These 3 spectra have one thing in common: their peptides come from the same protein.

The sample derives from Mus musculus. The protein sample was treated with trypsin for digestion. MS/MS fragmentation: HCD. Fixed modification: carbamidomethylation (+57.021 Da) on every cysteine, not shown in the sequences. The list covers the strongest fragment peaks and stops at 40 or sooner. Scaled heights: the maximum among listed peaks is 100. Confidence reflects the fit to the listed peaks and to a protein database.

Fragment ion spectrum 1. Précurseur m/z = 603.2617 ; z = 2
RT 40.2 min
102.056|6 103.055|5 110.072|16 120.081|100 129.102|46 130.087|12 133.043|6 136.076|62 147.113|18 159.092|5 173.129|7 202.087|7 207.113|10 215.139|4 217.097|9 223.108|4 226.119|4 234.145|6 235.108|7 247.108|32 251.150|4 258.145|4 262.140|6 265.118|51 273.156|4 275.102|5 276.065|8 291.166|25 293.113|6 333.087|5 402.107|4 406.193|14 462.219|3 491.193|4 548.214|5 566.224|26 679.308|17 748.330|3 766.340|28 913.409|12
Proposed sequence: EYFSLCDGSK - secure, 99%
Labelled peaks: a1 at 102.06 | immonium F at 120.08 | y1-18 at 129.10 | y1-17 at 130.09 | immonium C(cam) at 133.04 | immonium Y at 136.08 | y1 at 147.11 | FS-28 internal at 207.11 | FS-18 internal at 217.10 | y2 at 234.15 | FS internal at 235.11 | a2 at 265.12 | y3-18 at 273.16 | b2-18 at 275.10 | CD internal at 276.07 | y3 at 291.17 | b2 at 293.11 | CDG internal at 333.09 | y4 at 406.19 | y5-18 at 548.21 | y5 at 566.22 | y6 at 679.31 | y7-18 at 748.33 | y7 at 766.34 | y8 at 913.41

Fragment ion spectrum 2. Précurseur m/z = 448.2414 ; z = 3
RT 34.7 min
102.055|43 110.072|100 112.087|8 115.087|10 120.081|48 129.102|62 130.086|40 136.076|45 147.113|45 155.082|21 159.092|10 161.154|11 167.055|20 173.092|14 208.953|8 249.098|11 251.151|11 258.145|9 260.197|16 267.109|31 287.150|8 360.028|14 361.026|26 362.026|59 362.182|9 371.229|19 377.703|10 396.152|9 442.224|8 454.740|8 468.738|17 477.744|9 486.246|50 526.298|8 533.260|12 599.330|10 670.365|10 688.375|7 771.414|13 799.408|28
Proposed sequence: EAFRIAEHELK - secure, 99%
Labelled peaks: a1 at 102.06 | immonium H at 110.07 | immonium R-17 at 112.09 | immonium F at 120.08 | y1-18 at 129.10 | y1-17 at 130.09 | y1 at 147.11 | a2 at 173.09 | EH-18 internal at 249.10 | y2 at 260.20 | EH internal at 267.11 | y3-18 at 371.23 | EHE internal at 396.15 | b8-18(2+) at 468.74 | b8(2+) at 477.74 | b4-18 at 486.25 | y4 at 526.30 | b9-18(2+) at 533.26 | b5-18 at 599.33 | b6-18 at 670.37 | b6 at 688.38 | b7-18 at 799.41

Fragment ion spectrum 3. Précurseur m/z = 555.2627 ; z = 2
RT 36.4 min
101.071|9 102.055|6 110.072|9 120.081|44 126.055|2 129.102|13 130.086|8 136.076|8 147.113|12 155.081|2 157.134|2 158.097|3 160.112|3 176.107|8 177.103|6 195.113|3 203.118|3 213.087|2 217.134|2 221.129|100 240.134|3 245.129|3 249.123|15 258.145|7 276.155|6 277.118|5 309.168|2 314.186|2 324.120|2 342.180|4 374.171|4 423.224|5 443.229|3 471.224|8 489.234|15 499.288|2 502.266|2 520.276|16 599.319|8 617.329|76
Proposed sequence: TFEDPPFEK - secure, 99%
Labelled peaks: immonium E at 102.06 | immonium F at 120.08 | y1-18 at 129.10 | y1-17 at 130.09 | y1 at 147.11 | PP internal at 195.11 | DP internal at 213.09 | PF-28 internal at 217.13 | a2 at 221.13 | PF internal at 245.13 | b2 at 249.12 | y2-18 at 258.15 | y2 at 276.16 | FE internal at 277.12 | y5(2+) at 309.17 | PPF internal at 342.18 | PFE internal at 374.17 | y3 at 423.22 | PPFE internal at 471.22 | y4-18 at 502.27 | y4 at 520.28 | y5-18 at 599.32 | y5 at 617.33

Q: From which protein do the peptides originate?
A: Nesprin-2 (Syne2, Q6ZWQ0).